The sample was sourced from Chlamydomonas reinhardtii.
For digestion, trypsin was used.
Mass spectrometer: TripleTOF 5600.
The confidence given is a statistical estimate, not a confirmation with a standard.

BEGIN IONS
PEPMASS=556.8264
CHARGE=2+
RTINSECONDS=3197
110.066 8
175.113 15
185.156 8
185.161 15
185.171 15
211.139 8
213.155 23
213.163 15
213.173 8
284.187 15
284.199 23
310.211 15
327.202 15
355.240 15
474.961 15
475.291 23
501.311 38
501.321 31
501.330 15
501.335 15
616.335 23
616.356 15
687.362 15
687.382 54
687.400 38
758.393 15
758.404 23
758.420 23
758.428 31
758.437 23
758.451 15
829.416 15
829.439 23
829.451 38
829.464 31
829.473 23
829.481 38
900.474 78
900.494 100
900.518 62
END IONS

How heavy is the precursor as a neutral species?
Neutral mass: 1111.638 Da; formula: (m/z − 1.00728) × 2.

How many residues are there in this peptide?
11 residues in total.

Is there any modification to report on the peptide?
Modifications to report: none.

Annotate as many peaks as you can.
b(2)	213.16
b(3)	284.20
internal VVQ	327.20
b(4)	355.24
y(4)	501.31
y(5)	616.34
y(6)	687.38
y(7)	758.42
y(8)	829.45
y(9)	900.49

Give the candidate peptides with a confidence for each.
VLAAAADVVQR (prob. 0.99)

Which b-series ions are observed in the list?
b2, b3 and b4.

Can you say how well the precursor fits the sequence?
Calculation gives m/z 556.8248, hence an error of +3.0 ppm.